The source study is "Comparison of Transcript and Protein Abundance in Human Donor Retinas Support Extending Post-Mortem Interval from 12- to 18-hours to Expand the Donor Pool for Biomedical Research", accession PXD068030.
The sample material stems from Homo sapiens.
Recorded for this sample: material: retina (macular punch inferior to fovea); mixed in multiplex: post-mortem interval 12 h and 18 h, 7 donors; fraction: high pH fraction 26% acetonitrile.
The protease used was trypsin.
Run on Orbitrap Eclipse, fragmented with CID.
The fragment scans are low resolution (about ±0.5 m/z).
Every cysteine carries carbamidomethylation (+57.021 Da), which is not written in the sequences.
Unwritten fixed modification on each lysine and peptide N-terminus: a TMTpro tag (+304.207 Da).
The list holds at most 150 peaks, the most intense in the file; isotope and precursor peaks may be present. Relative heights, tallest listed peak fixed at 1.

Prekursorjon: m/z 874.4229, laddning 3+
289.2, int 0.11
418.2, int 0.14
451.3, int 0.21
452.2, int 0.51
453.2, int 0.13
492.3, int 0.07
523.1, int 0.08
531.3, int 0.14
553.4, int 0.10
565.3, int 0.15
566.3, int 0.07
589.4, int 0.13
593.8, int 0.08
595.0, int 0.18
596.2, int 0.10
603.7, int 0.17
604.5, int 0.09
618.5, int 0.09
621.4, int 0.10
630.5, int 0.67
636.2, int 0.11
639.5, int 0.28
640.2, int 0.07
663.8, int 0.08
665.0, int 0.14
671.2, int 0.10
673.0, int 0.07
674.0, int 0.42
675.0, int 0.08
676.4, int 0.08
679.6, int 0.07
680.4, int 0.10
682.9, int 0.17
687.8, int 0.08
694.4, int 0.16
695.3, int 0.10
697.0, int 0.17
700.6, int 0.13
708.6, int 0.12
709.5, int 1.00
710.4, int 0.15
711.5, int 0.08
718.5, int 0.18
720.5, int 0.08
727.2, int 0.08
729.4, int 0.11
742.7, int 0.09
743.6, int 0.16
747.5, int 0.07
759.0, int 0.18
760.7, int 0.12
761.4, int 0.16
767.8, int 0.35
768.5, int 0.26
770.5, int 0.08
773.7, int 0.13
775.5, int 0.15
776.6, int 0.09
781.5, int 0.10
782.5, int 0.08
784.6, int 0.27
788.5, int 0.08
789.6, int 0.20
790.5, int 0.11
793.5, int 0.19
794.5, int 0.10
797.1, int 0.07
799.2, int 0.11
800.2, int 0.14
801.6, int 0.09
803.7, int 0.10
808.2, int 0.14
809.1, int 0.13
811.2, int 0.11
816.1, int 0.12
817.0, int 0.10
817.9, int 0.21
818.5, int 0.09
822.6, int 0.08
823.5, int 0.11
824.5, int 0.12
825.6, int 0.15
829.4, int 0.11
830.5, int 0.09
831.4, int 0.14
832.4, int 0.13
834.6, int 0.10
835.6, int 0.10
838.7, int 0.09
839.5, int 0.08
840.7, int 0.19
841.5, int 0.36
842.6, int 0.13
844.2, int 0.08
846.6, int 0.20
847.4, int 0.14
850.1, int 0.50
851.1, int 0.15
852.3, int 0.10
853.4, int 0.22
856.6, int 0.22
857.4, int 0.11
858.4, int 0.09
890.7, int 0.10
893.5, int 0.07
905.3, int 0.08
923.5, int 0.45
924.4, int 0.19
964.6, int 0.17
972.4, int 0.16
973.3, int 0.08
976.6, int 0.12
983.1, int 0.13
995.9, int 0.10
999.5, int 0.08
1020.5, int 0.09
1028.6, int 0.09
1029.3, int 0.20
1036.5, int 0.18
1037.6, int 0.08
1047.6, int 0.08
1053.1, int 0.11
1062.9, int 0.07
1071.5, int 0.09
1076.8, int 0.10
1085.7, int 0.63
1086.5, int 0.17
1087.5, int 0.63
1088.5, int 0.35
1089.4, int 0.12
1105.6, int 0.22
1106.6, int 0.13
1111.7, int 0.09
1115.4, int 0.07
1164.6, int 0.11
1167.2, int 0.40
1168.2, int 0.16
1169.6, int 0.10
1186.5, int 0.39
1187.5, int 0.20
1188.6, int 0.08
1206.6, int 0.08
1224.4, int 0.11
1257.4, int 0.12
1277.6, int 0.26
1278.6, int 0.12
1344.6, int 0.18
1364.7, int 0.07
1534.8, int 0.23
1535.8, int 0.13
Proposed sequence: LLSN(deam)GWETASAVDMM(ox)ELYNR - high, 90%
Mods: deamidation on N4 and oxidation on M15
Theoretical neutral mass: 2620.2474 Da
Error: -0.2 ppm
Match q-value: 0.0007
Protein match: Leucine carboxyl methyltransferase 1 (LCMT1, Q9UIC8)
Species: Homo sapiens
Order not fixed by the main ion series: N4-W6
Peak labels:
289.2  y2
418.2  b1
452.2  y3
453.2  y3 13C
531.3  b2
565.3  y4
566.3  y4 13C
593.8  y9^2
618.5  b3
663.8  y11-18^2
673.0  y11^2
674.0  b10-18^2
682.9  b10^2
694.4  y5
708.6  y12^2
709.5  b11-18^2
718.5  b11^2
759.0  y13^2 or b12-18^2
767.8  b12^2
823.5  y14^2
825.6  b13^2
841.5  y6
842.6  y6 13C
964.6  b15^2
972.4  y7
973.3  y7 13C
976.6  b6
1085.7  b17^2
1087.5  y8
1088.5  y8 13C
1105.6  b7
1106.6  b7 13C
1167.2  b18^2
1186.5  y9
1187.5  y9 13C
1206.6  b8
1224.4  b19^2
1277.6  b9
1278.6  b9 13C
1344.6  y11
1364.7  b10
1534.8  b12
1535.8  b12 13C